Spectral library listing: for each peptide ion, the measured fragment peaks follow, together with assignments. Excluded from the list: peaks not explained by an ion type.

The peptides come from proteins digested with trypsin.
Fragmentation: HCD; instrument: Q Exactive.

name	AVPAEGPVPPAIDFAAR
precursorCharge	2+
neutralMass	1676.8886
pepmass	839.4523
|m/z (Th)|intensity|annotation|
|-----|-----|-----|
|957.514|100|y9|
|298.139|35|int. PAE|
|1210.657|31|y12|
|479.260|30|y9++|
|1153.635|28|y11|
|169.097|27|int. PA|
|551.281|19|int. PAEGPV|
|355.158|19|int. PAEG|
|464.262|15|y4|
|141.102|15|int. PA-CO|
|754.399|12|y15++|
|860.462|9|y8|
|1339.696|9|y13|
|143.117|5|a2|
|169.133|4|int. VP-CO|
|940.492|4|y9-NH3|
|452.211|4|int. PAEGP|
|175.119|4|y1|
|1410.732|4|y14|
|268.165|4|b3|
|258.109|3|int. AEG|
|579.290|3|y5|
|266.114|3|int. EGP-H2O|
|171.113|3|b2|
|1056.573|3|y10|
|383.194|3|int. EGPV|
|525.269|3|b6|
|468.245|2|b5|
|155.082|2|int. GP|
|254.150|2|int. GPV|
|939.507|2|y9-H2O|
|1507.797|2|y15|
|197.128|2|int. VP|
|494.260|2|int. PPAID|
|622.317|2|b7|
|187.071|2|int. EG|
|692.375|2|y6|
|763.407|2|y7|
|1321.682|2|y13-H2O|
|497.273|2|a6|
|721.389|2|b8|
|317.193|2|y3|
|284.124|2|int. EGP|
|440.253|1|a5|
|339.202|1|b4|
END
Estimated probability: 99%

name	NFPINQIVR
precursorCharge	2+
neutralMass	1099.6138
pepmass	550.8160
|m/z (Th)|intensity|annotation|
|-----|-----|-----|
|839.508|100|y7|
|234.123|71|a2|
|629.371|44|y5|
|120.081|39|immonium F|
|183.149|29|int. PI-CO|
|742.456|21|y6|
|420.258|20|y7++|
|175.119|13|y1|
|211.144|8|int. PI|
|262.119|7|b2|
|453.246|6|int. PINQ|
|515.330|6|y4|
|387.269|5|y3|
|612.345|4|y5-NH3|
|822.487|3|y7-NH3|
|566.330|3|int. PINQI|
|325.186|3|int. PIN|
|359.170|3|b3|
|356.193|3|int. INQ|
|243.108|3|int. NQ|
|274.187|3|y2|
|665.394|2|int. PINQIV|
|411.746|2|y7-NH3++|
|725.430|2|y6-NH3|
|455.259|1|int. NQIV|
|158.092|1|y1-NH3|
END
Estimated probability: 99%

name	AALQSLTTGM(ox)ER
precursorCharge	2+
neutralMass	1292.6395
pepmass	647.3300
|m/z (Th)|intensity|annotation|
|-----|-----|-----|
|910.427|100|y8|
|846.431|100|y8-CH4SO|
|710.313|90|y6|
|242.149|56|int. LQ|
|823.397|39|y7|
|609.264|38|y5|
|256.165|34|b3|
|759.400|33|y7-CH4SO|
|974.486|31|y9-CH4SO|
|1038.486|29|y9|
|508.217|29|y4|
|143.081|26|b2|
|510.743|24|y9-H2O++|
|175.119|23|y1|
|545.268|21|y5-CH4SO|
|444.221|14|y4-CH4SO|
|329.181|14|int. LQS|
|115.087|14|a2|
|1021.469|14|y9-NH3|
|892.418|12|y8-H2O|
|216.097|12|int. QS|
|185.128|11|int. AL|
|311.169|10|int. LQS-H2O|
|157.134|10|int. AL-CO|
|198.087|8|int. QS-H2O|
|453.245|7|b5-H2O|
|471.255|7|b5|
|304.161|7|y2|
|384.225|6|b4|
|313.187|6|int. ALQ|
|893.406|5|y8-NH3|
|1020.477|5|y9-H2O|
|446.716|5|y8-H2O++|
|215.139|4|int. LT|
END
Estimated probability: 99%

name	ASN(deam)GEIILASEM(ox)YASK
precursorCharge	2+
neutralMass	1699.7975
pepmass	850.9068
|m/z (Th)|intensity|annotation|
|-----|-----|-----|
|1015.473|100|y9|
|902.390|81|y8|
|302.098|72|int. N(deam)GE|
|951.477|68|y9-CH4SO|
|1128.557|66|y10|
|1064.559|63|y10-CH4SO|
|838.391|58|y8-CH4SO|
|831.350|57|y7|
|442.156|52|b5-H2O|
|555.238|46|b6-H2O|
|767.354|38|y7-CH4SO|
|460.166|33|b5|
|615.283|32|y5|
|545.256|32|a6|
|468.247|31|y4|
|389.129|29|int. SN(deam)GE|
|573.251|29|b6|
|234.144|28|y2|
|145.061|22|int. N(deam)G-CO|
|1177.644|22|y11-CH4SO|
|551.282|21|y5-CH4SO|
|1241.641|19|y11|
|305.181|19|y3|
|668.323|18|b7-H2O|
|159.076|16|b2|
|227.174|13|int. II|
|744.319|12|y6|
|199.181|12|int. II-CO|
|260.088|11|int. SN(deam)G|
|129.103|11|y1-H2O|
|680.327|11|y6-CH4SO|
|147.113|11|y1|
|686.338|11|b7|
|173.056|10|int. N(deam)G|
|256.093|10|b3-H2O|
|215.139|9|int. EI-CO|
|187.072|9|int. GE|
|274.103|9|b3|
|243.135|9|int. EI|
|300.156|8|int. GEI|
|364.118|8|int. SEM(ox)|
|136.076|8|immonium Y|
END
Estimated probability: 99%

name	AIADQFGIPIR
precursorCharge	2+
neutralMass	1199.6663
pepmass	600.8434
|m/z (Th)|intensity|annotation|
|-----|-----|-----|
|157.133|100|a2|
|185.128|56|b2|
|1016.549|55|y9|
|555.361|54|y5|
|385.255|52|y3|
|175.119|47|y1|
|702.428|42|y6|
|830.489|29|y7|
|945.511|22|y8|
|120.081|20|immonium F|
|368.228|19|y3-NH3|
|813.464|14|y7-NH3|
|256.164|11|b3|
|187.071|9|int. AD|
|183.149|9|int. IP-CO|
|244.093|9|int. DQ|
|159.076|9|int. AD-CO|
|315.129|8|int. ADQ|
|498.340|8|y4|
|268.165|7|int. GIP|
|211.143|7|int. IP|
|112.087|7|immonium R-NH3|
END
Estimated probability: 99%

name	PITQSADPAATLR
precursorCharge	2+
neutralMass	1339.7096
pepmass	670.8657
|m/z (Th)|intensity|annotation|
|-----|-----|-----|
|628.376|100|y6|
|183.149|74|a2|
|1130.576|40|y11|
|901.476|31|y9|
|211.144|27|b2|
|312.191|14|b3|
|1029.535|13|y10|
|230.113|13|int. TQ|
|175.119|13|y1|
|814.440|11|y8|
|743.402|10|y7|
|215.138|7|int. IT|
|1011.512|4|y10-H2O|
|713.338|4|b7|
|294.181|4|b3-H2O|
|1113.552|3|y11-NH3|
|440.252|3|b4|
|158.092|3|y1-NH3|
|213.088|3|int. DP|
|317.145|3|int. TQS|
|662.345|3|prec-NH3++|
|389.248|3|y3|
|611.348|3|y6-NH3|
|580.305|3|b6-H2O|
|422.236|2|b4-H2O|
|506.261|2|y10-H2O++|
|159.076|2|int. SA|
END
Estimated probability: 99%